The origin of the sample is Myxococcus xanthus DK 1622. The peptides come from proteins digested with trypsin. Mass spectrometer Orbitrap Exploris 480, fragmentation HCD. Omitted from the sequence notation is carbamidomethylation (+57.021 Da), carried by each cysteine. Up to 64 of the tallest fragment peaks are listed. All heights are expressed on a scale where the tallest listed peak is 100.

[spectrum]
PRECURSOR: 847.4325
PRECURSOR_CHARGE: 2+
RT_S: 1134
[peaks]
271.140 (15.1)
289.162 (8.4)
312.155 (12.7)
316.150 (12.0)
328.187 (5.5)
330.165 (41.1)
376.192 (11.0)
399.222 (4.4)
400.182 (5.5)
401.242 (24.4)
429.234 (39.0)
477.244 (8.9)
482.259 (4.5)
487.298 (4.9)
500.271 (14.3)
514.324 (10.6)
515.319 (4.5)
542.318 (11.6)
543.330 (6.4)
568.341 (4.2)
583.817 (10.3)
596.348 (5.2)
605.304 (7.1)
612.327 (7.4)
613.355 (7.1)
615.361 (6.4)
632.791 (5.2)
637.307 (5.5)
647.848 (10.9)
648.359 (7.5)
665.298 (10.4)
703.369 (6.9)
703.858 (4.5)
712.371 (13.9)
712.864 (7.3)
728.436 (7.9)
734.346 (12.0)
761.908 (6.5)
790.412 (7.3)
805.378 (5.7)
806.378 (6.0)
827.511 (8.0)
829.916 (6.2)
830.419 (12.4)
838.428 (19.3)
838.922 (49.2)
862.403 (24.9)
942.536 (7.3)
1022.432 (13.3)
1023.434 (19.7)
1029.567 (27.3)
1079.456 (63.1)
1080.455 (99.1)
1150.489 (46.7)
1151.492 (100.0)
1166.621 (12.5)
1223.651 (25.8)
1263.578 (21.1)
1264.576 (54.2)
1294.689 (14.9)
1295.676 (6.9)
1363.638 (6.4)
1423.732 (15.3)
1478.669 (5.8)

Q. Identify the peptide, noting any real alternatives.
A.
1) NGVEAGHSDVLQQAIR [confident, 99%]

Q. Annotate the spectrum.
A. b3 at 271.14; DVL internal at 328.19; b4 at 400.18; y4 at 487.30; y10++ at 583.82; y11++ at 612.33; y5 at 615.36; a7 at 637.31; y12++ at 647.85; b7 at 665.30; y13-H2O++ at 703.37; y13-NH3++ at 703.86; y13++ at 712.37; y6 at 728.44; y14++ at 761.91; y15++ at 790.41; y7 at 827.51; p-H2O++ at 838.43; p-NH3++ at 838.92; y8 at 942.54; y9 at 1029.57; y10 at 1166.62; y11 at 1223.65; y12 at 1294.69; y13 at 1423.73
Further peaks fit a co-eluting peptide: LTDVLAGCGAEQTSGGR [z=2] - y3 at 289.16; b3 at 330.17; y4 at 376.19; b4 at 429.23; y5 at 477.24; b5 at 542.32; y6 at 605.30; b6 at 613.36; y7 at 734.35; y8 at 805.38; y9 at 862.40; y10 at 1022.43; y11 at 1079.46; y12 at 1150.49; y13 at 1263.58